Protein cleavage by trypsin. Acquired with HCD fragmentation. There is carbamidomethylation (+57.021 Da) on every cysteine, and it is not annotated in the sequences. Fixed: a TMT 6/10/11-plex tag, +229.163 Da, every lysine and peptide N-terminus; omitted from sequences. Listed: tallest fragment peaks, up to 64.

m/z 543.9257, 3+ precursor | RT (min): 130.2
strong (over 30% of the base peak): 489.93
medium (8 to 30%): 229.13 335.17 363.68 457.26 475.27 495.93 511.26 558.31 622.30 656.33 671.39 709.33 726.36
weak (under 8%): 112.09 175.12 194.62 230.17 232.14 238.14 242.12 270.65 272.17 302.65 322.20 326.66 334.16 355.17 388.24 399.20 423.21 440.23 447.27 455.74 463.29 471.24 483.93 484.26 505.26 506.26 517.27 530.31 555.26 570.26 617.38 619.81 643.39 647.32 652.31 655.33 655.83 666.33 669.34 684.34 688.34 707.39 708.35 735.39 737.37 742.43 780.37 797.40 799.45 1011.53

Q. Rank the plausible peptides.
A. GTSM[Oxidation]IAGPDS[Phospho]RGR
Match confidence: secure, 99%

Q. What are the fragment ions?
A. y1 (175.12), y2 (232.14), y3^2+ (194.62), b2 (388.24), b3 (475.27), b4 (622.30), b5 (735.39), y4-H3PO4^2+ (229.13), y6-H3PO4 (669.34), y6-H3PO4^2+ (335.17), y7-H3PO4 (726.36), y7-H3PO4^2+ (363.68), y8-H3PO4 (797.40), y8-H3PO4^2+ (399.20), y9-H3PO4^2+ (455.74), b3-H2O (457.26), b4-CH4SO (558.31), b5-CH4SO (671.39), b6-CH4SO (742.43), b7-CH4SO (799.45), b9-CH4SO (1011.53), a3 (447.27), a5 (707.39), p-H3PO4^3+ (511.26), R-NH3 immonium (112.09), tag ion (230.17)

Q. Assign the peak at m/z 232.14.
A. Identity of m/z 232.14: y2 - the last 2 residues (GR), charge 1+.

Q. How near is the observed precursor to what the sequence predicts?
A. Expected m/z 543.9254; deviation +0.5 ppm.